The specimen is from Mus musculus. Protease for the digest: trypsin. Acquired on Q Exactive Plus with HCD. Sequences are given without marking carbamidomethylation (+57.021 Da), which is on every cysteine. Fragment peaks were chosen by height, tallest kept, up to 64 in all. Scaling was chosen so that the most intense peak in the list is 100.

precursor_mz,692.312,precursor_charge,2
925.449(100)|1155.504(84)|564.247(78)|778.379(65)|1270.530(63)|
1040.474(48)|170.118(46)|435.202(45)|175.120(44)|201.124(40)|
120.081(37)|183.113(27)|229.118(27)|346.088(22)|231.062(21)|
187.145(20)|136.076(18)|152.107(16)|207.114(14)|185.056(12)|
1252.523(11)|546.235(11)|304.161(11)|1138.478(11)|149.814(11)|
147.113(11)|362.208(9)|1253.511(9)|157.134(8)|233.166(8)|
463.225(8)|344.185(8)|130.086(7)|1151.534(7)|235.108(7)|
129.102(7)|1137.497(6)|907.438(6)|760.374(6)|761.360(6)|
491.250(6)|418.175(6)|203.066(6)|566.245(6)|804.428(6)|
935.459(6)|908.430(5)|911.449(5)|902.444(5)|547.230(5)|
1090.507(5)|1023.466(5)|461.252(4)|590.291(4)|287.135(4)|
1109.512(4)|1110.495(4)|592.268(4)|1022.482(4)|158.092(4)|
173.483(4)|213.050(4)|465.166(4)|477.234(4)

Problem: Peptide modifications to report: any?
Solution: Affirmative: hydroxyisobutyrylation on K6.

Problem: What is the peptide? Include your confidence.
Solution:
  LDDDFK[hydroxyisobutyryl]EMER (fairly confident)

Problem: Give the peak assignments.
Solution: 175.12 (y1) | 304.16 (y2) | 435.20 (y3) | 564.25 (y4) | 778.38 (y5) | 925.45 (y6) | 463.23 (y6++) | 1040.47 (y7) | 1155.50 (y8) | 1270.53 (y9) | 229.12 (b2) | 158.09 (y1-NH3) | 287.14 (y2-NH3) | 418.18 (y3-NH3) | 546.24 (y4-H2O) | 760.37 (y5-H2O) | 761.36 (y5-NH3) | 907.44 (y6-H2O) | 1137.50 (y8-H2O) | 1138.48 (y8-NH3) | 1252.52 (y9-H2O) | 1253.51 (y9-NH3) | 201.12 (a2) | 203.07 (int DD-CO) | 231.06 (int DD) | 344.19 (int K[hydroxyisobutyryl]E) | 346.09 (int DDD) | 362.21 (int FK[hydroxyisobutyryl]) | 477.23 (int DFK[hydroxyisobutyryl]) | 491.25 (int FK[hydroxyisobutyryl]E) | 120.08 (immonium F)

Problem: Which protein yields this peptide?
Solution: Endophilin-A1 (Sh3gl2, Q62420), residues 29 to 38.